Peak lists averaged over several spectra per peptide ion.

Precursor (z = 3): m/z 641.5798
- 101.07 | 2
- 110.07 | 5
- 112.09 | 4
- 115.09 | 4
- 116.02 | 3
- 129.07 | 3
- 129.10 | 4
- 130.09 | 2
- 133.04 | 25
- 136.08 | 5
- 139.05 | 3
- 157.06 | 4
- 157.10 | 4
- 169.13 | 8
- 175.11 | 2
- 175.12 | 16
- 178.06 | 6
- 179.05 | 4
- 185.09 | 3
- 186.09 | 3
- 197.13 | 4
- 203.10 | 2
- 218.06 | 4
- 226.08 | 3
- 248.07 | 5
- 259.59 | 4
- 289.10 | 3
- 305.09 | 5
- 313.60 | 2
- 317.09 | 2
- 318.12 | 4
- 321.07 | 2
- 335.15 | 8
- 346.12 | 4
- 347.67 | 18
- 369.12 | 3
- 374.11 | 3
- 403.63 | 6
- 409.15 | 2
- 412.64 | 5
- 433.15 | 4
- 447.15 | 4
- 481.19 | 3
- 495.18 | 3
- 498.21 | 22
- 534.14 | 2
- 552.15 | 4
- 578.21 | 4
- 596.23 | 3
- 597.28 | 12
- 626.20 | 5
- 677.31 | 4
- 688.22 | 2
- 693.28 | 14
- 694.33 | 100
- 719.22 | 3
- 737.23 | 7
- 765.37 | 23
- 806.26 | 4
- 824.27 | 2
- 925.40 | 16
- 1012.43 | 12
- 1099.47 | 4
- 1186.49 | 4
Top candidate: C(cam)GSSC(cam)GQSSSC(cam)APVYC(cam)R
Assignment confidence: secure, 99%
Order taken from the database: C1-G2, S4-C5, G6-Q7
Fragment annotation: 175.12 is y1; 335.15 is y2; 498.21 is y3; 597.28 is y4; 694.33 is y5; 347.67 is y5 2+; 765.37 is y6; 925.40 is y7; 1012.43 is y8; 1099.47 is y9; 1186.49 is y10; 218.06 is b2; 305.09 is b3; 552.15 is b5; 737.23 is b7; 824.27 is b8; 318.12 is y2-NH3; 481.19 is y3-NH3; 677.31 is y5-NH3; 374.11 is b4-H2O; 534.14 is b5-H2O; 719.22 is b7-H2O; 806.26 is b8-H2O; 133.04 is a1; 169.13 is int. PV-CO; 186.09 is int. GQ; 197.13 is int. PV; 248.07 is int. SC(cam); 346.12 is int. C(cam)GQ; 433.15 is int. SC(cam)GQ; 101.07 is Imm-Q; 112.09 is Imm-R-NH3; 136.08 is Imm-Y

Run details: The material is from Homo sapiens. Acquired with HCD fragmentation.